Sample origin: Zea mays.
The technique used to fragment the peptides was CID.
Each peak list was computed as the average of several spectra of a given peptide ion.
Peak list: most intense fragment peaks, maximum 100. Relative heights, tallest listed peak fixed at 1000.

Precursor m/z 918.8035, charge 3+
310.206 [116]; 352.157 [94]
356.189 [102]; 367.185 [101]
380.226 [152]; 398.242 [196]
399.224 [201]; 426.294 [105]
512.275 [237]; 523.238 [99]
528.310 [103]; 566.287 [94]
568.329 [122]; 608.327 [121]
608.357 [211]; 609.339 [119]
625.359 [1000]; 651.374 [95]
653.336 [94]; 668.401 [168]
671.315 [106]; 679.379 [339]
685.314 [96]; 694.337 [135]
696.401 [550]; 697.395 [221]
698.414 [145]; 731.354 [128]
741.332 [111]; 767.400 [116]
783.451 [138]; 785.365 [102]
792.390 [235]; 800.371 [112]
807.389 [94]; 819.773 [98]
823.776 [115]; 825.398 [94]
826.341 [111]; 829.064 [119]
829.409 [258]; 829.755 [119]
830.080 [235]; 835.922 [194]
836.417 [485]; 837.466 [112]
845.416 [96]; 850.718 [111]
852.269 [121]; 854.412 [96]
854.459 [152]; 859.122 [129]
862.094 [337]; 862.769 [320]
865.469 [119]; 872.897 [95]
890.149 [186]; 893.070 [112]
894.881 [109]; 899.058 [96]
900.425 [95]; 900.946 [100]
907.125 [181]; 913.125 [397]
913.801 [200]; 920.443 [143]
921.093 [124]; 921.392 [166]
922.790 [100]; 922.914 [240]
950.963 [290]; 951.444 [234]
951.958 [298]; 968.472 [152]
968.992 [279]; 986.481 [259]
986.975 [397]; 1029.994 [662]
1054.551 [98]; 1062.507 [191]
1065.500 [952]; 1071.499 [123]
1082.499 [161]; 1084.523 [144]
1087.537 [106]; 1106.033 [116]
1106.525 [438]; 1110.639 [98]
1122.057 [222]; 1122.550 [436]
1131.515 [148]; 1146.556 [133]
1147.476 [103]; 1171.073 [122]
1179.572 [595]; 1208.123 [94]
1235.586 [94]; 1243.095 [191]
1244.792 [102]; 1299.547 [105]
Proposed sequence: GIVQNLASATESPVLQWTQGHQFSR 99%
Mods: none
Intensity explained: 50%
Order not shown by the fragments: G1-I2, P13-V14, L15-Q16, W17-Q19, G20-R25
Fragment matches: 310.206 (PVL internal); 356.189 (QNL internal); 380.226 (b4-H2O); 398.242 (b4); 512.275 (b5); 608.327 (b6-NH3); 625.359 (b6); 668.401 (a7); 679.379 (b7-NH3); 685.314 (y11-H2O++); 694.337 (y11++); 696.401 (b7); 697.395 (b7 iso1); 731.354 (y6); 783.451 (b8); 792.390 (y13++); 829.064 (y22+++); 829.409 (y22+++ iso1); 829.755 (y22+++ iso2); 830.080 (y22+++ iso3); 835.922 (y14++); 837.466 (b9-NH3); 854.459 (b9); 862.094 (y23+++); 900.425 (y15++); 913.125 (parent-NH3+++); 950.963 (y16++); 986.481 (y17++); 986.975 (y17++ iso1); 1029.994 (y18++); 1065.500 (y19++); 1084.523 (b11); 1122.057 (y20++); 1122.550 (y20++ iso1); 1146.556 (y9); 1243.095 (y22++)